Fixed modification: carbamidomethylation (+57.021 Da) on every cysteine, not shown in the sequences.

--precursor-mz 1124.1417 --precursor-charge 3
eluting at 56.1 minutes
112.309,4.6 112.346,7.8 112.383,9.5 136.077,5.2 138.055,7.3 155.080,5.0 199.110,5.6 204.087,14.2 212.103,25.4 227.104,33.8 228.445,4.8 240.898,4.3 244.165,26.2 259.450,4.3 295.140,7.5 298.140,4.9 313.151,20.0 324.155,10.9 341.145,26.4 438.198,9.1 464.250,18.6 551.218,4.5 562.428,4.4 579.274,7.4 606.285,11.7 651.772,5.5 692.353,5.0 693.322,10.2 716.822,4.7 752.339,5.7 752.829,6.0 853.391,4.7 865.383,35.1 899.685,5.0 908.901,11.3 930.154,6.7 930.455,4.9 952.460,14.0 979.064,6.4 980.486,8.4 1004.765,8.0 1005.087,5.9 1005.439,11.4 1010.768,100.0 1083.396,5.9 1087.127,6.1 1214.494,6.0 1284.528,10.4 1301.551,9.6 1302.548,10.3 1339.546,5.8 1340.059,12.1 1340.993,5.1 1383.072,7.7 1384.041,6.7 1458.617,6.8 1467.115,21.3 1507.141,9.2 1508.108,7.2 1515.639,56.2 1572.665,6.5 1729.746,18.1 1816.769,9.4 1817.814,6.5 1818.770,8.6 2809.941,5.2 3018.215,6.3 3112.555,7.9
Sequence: GGPEPPASGEMDDNSLSPEACYECKIN[Deamidated]GYPK (0.90)
Mods: deamidation on N27 | Theoretical neutral mass: 3369.4112 Da | Precursor error: -2.3 ppm | Bond coverage: 14 of 30 | Order not fixed by the main ion series: G1-P3, P6-A7, G9-L16, P18-E19, C21-E23, C24-K25, G28-Y29, P30-K31
What each peak is: 244.165 [y2], 464.250 [y4], 579.274 [y5], 692.353 [y6], 980.486 [y8], 716.822 [y11^2], 752.339 [y12^2], 1729.746 [y14], 865.383 [y14^2], 1816.769 [y15], 908.901 [y15^2], 1339.546 [y23^2], 1383.072 [y24^2], 1467.115 [y26^2], 1515.639 [y27^2], 212.103 [b3], 341.145 [b4], 438.198 [b5], 606.285 [b7], 693.322 [b8], 1340.059 [b25^2], 1302.548 [y22-NH3^2], 1458.617 [y26-NH3^2], 1507.141 [y27-NH3^2], 313.151 [a4], 155.080 [GP internal], 199.110 [PE-CO internal], 227.104 [PE internal], 298.140 [PEA internal], 324.155 [PEP internal], 136.077 [imm(Y)]

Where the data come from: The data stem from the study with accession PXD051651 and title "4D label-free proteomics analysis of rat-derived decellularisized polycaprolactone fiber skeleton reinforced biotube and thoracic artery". Organism(s): Rattus norvegicus. Recorded for this sample: material: decellularized polycaprolactone fiber reinforced biotube. The proteins underwent trypsin digestion. Recorded with HCD fragmentation (instrument: Orbitrap Fusion).